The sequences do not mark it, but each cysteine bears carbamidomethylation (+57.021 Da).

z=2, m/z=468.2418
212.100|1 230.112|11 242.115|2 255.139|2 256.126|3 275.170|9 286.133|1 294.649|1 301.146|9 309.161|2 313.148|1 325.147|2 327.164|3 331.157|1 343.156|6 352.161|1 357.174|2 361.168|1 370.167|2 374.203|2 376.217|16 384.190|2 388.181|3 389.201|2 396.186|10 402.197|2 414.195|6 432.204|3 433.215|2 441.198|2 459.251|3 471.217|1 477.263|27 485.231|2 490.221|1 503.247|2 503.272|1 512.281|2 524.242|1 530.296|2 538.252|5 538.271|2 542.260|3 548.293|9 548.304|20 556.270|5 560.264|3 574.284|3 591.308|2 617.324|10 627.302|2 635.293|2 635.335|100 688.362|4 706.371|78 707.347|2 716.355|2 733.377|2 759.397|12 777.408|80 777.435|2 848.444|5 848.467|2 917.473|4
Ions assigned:
275.17 y3
376.22 y4
477.26 y5
548.30 y6
635.34 y7
706.37 y8
777.41 y9
389.20 y9^2
848.44 y10
230.11 b3
301.15 b4
388.18 b5
560.26 b7
459.25 y5-H2O
530.30 y6-H2O
617.32 y7-H2O
309.16 y7-H2O^2
688.36 y8-H2O
759.40 y9-H2O
212.10 b3-H2O
370.17 b5-H2O
542.26 b7-H2O
331.16 int ASAT
361.17 int SATT
Likeliest peptide: SAAASATTAGK (0.99)
Chemical formula: C37H66N12O16 | Theoretical neutral mass: 934.4720 Da | Precursor error: -3.1 ppm | Intensity explained: 79% | Bonds covered: 8 of 10 | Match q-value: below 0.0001 | Protein match: S-layer protein (rsaA, P35828) | Residues: 484-494 | Observed mass: 934.469 Da | Cleavage: one end was not made by the enzyme | Residues whose order the peaks leave open: A9-K11

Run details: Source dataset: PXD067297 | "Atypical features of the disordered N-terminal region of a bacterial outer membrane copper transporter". The sample comes from Caulobacter vibrioides NA1000. The sample: strain: NA1000; medium: PYE. Cleavage enzyme: trypsin. Data acquired on timsTOF Pro.